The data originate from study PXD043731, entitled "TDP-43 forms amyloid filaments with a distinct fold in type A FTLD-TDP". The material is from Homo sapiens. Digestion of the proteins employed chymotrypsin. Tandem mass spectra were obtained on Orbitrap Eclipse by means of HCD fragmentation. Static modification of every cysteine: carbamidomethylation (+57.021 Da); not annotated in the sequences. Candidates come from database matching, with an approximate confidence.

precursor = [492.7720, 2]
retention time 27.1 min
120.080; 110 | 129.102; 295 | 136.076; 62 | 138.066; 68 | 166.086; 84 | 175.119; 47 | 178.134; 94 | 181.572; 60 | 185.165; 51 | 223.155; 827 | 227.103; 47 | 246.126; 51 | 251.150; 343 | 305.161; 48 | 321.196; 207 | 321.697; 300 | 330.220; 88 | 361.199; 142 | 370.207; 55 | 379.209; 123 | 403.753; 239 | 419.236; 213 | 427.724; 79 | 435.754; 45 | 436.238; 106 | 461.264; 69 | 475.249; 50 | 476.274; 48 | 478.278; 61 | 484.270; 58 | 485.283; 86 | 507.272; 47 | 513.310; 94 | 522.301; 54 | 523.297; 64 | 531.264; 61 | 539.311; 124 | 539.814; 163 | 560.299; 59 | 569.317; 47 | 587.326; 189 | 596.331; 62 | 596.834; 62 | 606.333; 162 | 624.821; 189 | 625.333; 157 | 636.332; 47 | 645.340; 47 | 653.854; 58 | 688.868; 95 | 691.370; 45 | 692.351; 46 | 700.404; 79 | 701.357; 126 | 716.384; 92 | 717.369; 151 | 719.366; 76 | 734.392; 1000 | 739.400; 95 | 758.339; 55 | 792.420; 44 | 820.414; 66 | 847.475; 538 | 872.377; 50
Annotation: y(1) (166.086); y(4) (478.278); y(6) (734.392); y(7) (847.475); b(2) (251.150); b(3) (379.209); b(4) (507.272); b(5) (606.333); y(2)-NH3 (305.161); y(6)-NH3 (717.369); b(3)-H2O (361.199); b(6)-H2O (645.340); a(2) (223.155); internal IQQ (370.207); imm F (120.080)
Assignment: HIQQVGRF 99%
Formula: C44H69N15O11
Precursor mass error: -0.7 ppm
Bond coverage: 6 of 7
Protein: Protein kinase C beta type (PRKCB, P05771)
Protein positions: 431-438
Protein's organism: Homo sapiens
Order not shown by the fragments: G6-R7